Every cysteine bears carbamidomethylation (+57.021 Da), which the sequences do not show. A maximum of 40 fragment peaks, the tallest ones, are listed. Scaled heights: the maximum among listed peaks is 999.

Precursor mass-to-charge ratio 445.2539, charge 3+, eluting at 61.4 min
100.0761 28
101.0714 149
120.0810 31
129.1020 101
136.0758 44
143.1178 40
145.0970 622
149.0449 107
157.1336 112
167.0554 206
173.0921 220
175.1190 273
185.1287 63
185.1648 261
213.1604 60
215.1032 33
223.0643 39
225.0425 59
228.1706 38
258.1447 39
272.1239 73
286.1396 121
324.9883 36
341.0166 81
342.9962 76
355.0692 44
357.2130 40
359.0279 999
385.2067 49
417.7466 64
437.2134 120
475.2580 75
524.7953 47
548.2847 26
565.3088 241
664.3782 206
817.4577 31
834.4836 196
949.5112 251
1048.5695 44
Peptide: SALIDGLVKFDR (confidence 99%)
Elemental formula: C60H100N16O18 | Monoisotopic mass: 1332.7402 Da | From protein: Penicillin-binding protein 1A (HYPDE_27708, N0B9L1) | Precursor neutral mass: 1332.740 Da
Ion assignments:
immonium F 120.0810
y1+ 175.1190
internal IDG 286.1396
internal DGLV 385.2067
y7++ 417.7466
y3+ 437.2134
y8++ 475.2580
y4-NH3+ 548.2847
y4+ 565.3088
y5+ 664.3782
y7-NH3+ 817.4577
y7+ 834.4836
y8+ 949.5112

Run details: The sample material stems from Hyphomicrobium sp. MC8b. Recorded for this sample: strain: MC8b; material: cells; medium: mineral minimal medium; time: exponential phase; genome: PRJEB40967. Protein digestion was performed with trypsin. The peptides were measured on Q Exactive HF.